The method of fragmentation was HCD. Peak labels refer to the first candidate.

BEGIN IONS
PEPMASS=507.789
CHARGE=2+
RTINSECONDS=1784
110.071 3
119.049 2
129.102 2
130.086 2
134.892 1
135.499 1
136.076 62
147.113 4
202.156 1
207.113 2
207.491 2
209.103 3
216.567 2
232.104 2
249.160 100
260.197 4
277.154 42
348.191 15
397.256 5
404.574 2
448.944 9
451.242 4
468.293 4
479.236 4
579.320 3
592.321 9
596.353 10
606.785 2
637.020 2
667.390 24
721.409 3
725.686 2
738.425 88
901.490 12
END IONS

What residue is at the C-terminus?
The residue is lysine (K).

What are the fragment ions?
- y1, 147.113
- y2, 260.197
- y3, 397.256
- y4, 468.293
- y5, 596.353
- y6, 667.390
- y7, 738.425
- y8, 901.490
- b2, 277.154
- b3, 348.191
- y1-H2O, 129.102
- y1-NH3, 130.086
- y5-NH3, 579.320
- a2, 249.160
- internal AH, 209.103
- Imm-H, 110.071
- Imm-Y, 136.076

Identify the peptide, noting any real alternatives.
LYAAQAHLK 99%

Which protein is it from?
Nuclear autoantigenic sperm protein (NASP, P49321), residues 539 to 547.

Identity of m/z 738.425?
The ion y7 accounts for m/z 738.425: the last 7 residues (AAQAHLK), charge 1+.